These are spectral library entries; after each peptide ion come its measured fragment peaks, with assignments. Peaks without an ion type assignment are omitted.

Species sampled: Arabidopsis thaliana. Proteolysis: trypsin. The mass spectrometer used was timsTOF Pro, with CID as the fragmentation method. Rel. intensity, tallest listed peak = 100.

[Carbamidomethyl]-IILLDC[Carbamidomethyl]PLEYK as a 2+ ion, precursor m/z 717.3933
256.205 : 36% a2
284.195 : 5% b2
371.179 : 6% internal-C[Carbamidomethyl]PL
397.285 : 7% b3
607.382 : 9% b5-H2O
649.360 : 66% y5
809.397 : 56% y6
906.409 : 5% y7-H2O
924.422 : 34% y7
1037.518 : 100% y8
1150.594 : 85% y9
1263.684 : 9% y10
Chance of being right: 85%